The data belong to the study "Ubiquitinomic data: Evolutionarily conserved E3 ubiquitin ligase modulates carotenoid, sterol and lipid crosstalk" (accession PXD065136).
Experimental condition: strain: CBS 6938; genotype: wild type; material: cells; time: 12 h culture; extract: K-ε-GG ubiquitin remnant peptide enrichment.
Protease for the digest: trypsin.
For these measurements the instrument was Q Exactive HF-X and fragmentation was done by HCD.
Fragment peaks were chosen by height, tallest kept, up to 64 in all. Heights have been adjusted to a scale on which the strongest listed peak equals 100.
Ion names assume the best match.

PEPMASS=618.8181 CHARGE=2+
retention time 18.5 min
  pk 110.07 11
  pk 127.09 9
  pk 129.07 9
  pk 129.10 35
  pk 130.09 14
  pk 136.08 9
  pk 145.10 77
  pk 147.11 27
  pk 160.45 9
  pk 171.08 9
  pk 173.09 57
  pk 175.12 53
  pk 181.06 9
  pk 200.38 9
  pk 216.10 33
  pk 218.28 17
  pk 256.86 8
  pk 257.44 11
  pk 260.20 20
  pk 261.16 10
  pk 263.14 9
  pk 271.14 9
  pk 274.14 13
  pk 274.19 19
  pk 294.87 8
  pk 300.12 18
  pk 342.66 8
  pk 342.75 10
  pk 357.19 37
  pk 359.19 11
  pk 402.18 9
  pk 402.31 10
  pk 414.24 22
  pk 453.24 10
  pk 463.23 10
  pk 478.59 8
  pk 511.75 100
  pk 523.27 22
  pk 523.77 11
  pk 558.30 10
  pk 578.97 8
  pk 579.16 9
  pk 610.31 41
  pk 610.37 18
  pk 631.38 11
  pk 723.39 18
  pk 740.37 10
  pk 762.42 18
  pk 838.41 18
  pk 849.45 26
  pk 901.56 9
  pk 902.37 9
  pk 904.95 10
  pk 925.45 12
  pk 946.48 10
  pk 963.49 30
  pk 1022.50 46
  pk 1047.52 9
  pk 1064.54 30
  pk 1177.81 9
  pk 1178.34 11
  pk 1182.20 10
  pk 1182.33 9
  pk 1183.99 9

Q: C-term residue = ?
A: Residue: lysine (K).

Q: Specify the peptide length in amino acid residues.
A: Peptide length = 10 residues.

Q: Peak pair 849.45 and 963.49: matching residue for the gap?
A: They sit 114.04 apart, and that matches asparagine (N) (residue mass 114.04).

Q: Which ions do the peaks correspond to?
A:
147.11  y1+ +K
260.20  y2+ +L
631.38  y4+ +K(gg)E
762.42  y5+ +M
849.45  y6+ +S
963.49  y7+ +N
1064.54  y8+ +T
173.09  b2+ +TA
274.14  b3+ +T
129.10  y1-H2O+
130.09  y1-NH3+
1047.52  y8-NH3+
523.77  y8-H2O++
145.10  a2+
610.31  prec-NH3++

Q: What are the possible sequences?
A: TATNSMK(gg)ELK [secure, 99%]

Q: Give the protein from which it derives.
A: 60s ribosomal protein l11 (A0A0F7SPJ2), residues 11 to 20.

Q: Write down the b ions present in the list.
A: b2 and b3.